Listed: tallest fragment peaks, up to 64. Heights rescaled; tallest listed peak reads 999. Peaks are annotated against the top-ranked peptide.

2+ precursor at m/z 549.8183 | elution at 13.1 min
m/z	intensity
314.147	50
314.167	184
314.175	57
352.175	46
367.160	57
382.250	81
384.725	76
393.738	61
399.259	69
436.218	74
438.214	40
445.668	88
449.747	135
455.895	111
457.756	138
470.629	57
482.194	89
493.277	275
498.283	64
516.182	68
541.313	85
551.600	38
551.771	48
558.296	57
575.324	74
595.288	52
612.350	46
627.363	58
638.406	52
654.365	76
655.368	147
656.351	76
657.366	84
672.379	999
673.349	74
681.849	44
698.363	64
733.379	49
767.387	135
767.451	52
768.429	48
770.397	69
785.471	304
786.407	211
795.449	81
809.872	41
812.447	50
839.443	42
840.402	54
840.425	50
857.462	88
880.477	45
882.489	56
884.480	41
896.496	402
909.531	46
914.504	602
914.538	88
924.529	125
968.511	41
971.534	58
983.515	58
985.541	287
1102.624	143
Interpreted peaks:
575.324  y5
672.379  y6 +P
785.471  y7 +L
914.504  y8 +E
457.756  y8(2+)
985.541  y9 +A
493.277  y9(2+)
314.167  b3 +LAE
558.296  y5-NH3
654.365  y6-H2O
767.451  y7-H2O
768.429  y7-NH3
384.725  y7-NH3(2+)
896.496  y8-H2O
968.511  y9-NH3
Call: LAELPRNSAK (0.99)
Calculated monoisotopic mass: 1097.6193 Da | Precursor error: +2.5 ppm | Explained intensity: 50% | Cleavages seen: 5 of 9 | Precursor neutral mass: 1097.622 Da | Order not fixed by the main ion series: R6-K10

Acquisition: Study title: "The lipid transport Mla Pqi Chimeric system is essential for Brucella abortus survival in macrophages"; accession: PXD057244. The sample originates from Brucella abortus. Conditions of this sample: material: cell lysate; extract: Strep-tag affinity pull-down of MpcA (MagStrep XT beads). Protein digestion was performed with trypsin. Instrument of acquisition: timsTOF Pro.